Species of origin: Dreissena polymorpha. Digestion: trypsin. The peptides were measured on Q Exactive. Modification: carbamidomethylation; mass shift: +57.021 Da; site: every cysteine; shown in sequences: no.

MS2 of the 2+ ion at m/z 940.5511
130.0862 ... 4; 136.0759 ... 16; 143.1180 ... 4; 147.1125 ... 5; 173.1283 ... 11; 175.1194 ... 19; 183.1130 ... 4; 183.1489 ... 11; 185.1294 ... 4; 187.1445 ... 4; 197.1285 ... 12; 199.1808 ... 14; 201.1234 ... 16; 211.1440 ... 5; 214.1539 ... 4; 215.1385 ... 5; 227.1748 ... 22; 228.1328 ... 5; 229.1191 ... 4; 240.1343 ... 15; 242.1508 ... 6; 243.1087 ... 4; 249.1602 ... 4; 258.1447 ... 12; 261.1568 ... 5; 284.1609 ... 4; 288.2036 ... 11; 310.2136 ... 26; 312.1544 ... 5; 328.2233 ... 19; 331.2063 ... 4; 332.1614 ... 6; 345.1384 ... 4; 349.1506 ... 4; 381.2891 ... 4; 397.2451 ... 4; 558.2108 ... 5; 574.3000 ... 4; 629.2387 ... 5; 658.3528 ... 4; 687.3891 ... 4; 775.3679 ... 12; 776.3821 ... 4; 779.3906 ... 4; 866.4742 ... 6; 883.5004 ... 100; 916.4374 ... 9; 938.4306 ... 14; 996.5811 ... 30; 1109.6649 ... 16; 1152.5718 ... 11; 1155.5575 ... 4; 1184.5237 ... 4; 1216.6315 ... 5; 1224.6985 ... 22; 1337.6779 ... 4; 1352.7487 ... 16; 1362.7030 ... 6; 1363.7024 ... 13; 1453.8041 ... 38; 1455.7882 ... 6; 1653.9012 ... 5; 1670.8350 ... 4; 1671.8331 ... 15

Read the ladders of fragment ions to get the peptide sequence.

Neutral mass 1879.088 Da (precursor m/z 940.5511, 2+).

From the C-terminus, the y series, with water plus one proton (19.018) as its origin:
y1 175.1194: +156.1016 = R
y ion 331.2063: +156.0869 = a gap, perhaps R, or G + V
y ion 574.3000: +243.0937 = a gap, perhaps D + Q, or E + N, or G + W
y ion 687.3891: +113.0891 = L/I
y ion 883.5004: +196.1113 = a gap, perhaps P + V
y ion 996.5811: +113.0807 = L/I
y ion 1109.6649: +113.0838 = L/I
y ion 1224.6985: +115.0336 = D
y ion 1352.7487: +128.0502 = Q
y ion 1453.8041: +101.0554 = T
y ion 1653.9012: +200.0971 = a gap, perhaps A + E, or L/I + S, or T + V
From the last y ion to the whole peptide (MH+): 226.19 = unidentified residues

b series, reading in from the N-terminus, initial value a proton (1.007):
b2 227.1748: +226.1675 = perhaps L/I + L/I
b3 328.2233: +101.0485 = T

b 328.2233 plus y 1453.8041 differs from the neutral mass plus two protons by 99.07 = V

These singly charged ions give only part of the sequence: [226.1675 Da]TVTQDLL[196.1113 Da]L[243.0937 Da][156.0869 Da]R. L is written for L/I.

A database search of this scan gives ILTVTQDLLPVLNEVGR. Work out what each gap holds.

- IL: calculated 226.168, observed 226.1675
- PV: calculated 196.121, observed 196.1113
- NE: calculated 243.086, observed 243.0937
- VG: calculated 156.090, observed 156.0869
Total: 1879.078 Da calculated, 1879.088 Da from the precursor.

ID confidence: firm, 99%
Fragment assignments: y8+ (883.5004), y13+ (1453.8041), y9+ (996.5811), b3-H2O+ (310.2136), y11+ (1224.6985), b2+ (227.1748), y1+ (175.1194), b3+ (328.2233), internal-TV (201.1234), y12+ (1352.7487), y10+ (1109.6649), a2+ (199.1808), internal-PV (197.1285), internal-LP-CO (183.1489), internal-TV-CO (173.1283), y8-NH3+ (866.4742), internal-LT (215.1385), y15+ (1653.9012), internal-LP (211.1440), internal-LN (228.1328), internal-DL (229.1191), internal-TQD (345.1384), y5+ (574.3000), internal-LT-CO (187.1445), y6+ (687.3891), internal-TV-H2O (183.1130), y3+ (331.2063)